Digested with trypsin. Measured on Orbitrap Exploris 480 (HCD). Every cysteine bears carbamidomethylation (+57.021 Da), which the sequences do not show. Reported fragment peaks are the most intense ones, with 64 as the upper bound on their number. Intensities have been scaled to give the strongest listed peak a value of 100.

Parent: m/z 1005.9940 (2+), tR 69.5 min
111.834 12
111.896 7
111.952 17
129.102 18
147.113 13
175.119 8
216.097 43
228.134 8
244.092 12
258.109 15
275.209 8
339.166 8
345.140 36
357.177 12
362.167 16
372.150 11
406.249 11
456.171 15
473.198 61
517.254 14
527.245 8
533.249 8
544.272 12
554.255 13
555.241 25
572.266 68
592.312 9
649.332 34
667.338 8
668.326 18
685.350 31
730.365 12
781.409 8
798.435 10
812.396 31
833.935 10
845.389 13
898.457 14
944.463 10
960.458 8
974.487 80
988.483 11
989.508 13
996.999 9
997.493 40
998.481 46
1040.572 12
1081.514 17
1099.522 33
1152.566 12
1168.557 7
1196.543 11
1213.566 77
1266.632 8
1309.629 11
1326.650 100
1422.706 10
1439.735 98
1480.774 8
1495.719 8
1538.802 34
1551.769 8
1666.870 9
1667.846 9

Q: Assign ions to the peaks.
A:
147.113 → y(1)
275.209 → y(2)
406.249 → y(3)
592.312 → y(5)
649.332 → y(6)
812.396 → y(7)
998.481 → y(8)
1099.522 → y(9)
1213.566 → y(10)
1326.650 → y(11)
1439.735 → y(12)
1538.802 → y(13)
1666.870 → y(14)
833.935 → y(14)^2+
898.457 → y(15)^2+
216.097 → b(2)
345.140 → b(3)
473.198 → b(4)
572.266 → b(5)
685.350 → b(6)
798.435 → b(7)
129.102 → y(1)-H2O
1081.514 → y(9)-H2O
1196.543 → y(10)-NH3
1309.629 → y(11)-NH3
1422.706 → y(12)-NH3
456.171 → b(4)-NH3
554.255 → b(5)-H2O
555.241 → b(5)-NH3
667.338 → b(6)-H2O
668.326 → b(6)-NH3
781.409 → b(7)-NH3
544.272 → a(5)
996.999 → p-H2O^2+
997.493 → p-NH3^2+
228.134 → internal QV
244.092 → internal NE
258.109 → internal EQ
339.166 → internal EQV-H2O
357.177 → internal EQV
372.150 → internal NEQ

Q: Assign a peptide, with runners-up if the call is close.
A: TNEQVILNTWYGGEMKK (good, 90%)
Probable co-eluting peptide: M(ox)AELGTQLAHVDGGVPNMR [z=2] - y(1) 175.119, y(4) 517.254, y(7) 730.365, y(8) 845.389, y(9) 944.463, b(15) 1495.719, y(15) 1551.769